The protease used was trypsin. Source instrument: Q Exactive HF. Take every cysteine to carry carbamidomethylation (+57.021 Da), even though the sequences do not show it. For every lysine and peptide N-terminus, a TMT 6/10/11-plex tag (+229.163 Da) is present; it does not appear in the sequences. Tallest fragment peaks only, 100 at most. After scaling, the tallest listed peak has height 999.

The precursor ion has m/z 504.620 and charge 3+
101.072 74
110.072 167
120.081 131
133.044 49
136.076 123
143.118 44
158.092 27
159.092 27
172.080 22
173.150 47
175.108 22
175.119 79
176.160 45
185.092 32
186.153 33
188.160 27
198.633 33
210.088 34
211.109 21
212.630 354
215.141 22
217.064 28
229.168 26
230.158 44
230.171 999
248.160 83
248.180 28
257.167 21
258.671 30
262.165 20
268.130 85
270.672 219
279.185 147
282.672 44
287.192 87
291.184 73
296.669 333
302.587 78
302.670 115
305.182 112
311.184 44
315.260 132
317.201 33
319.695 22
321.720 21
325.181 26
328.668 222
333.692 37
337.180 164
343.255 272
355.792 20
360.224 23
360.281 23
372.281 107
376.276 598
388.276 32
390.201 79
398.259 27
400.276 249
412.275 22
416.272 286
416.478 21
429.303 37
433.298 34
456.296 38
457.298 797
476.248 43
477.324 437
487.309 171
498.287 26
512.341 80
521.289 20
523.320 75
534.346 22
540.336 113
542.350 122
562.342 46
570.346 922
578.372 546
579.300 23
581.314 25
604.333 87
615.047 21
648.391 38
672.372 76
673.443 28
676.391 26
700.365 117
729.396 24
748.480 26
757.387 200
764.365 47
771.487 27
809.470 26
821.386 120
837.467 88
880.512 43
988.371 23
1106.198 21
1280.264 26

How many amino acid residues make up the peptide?
9 residues in total.

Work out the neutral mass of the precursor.
1510.838 Da, i.e. (m/z − 1.00728) × 3.

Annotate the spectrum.
376.276 y1 +K; 477.324 y2 +T; 578.372 y3 +T; 748.480 y5 +GL; 343.255 b1 +I; 457.298 b2 +N; 604.333 b3 +M(+15.99); 764.365 b4 +C; 821.386 b5 +G; 230.158 y2-H2O²⁺; 673.443 y4-H2O; 540.336 b3-CH4SO; 700.365 b4-CH4SO; 757.387 b5-CH4SO; 315.260 a1; 429.303 a2; 133.044 immonium C(cam); 230.171 cleaved tag

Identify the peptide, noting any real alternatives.
INM(+15.99)CGLTTK [secure, 99%]

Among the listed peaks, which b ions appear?
b1, b2, b3, b4 and b5.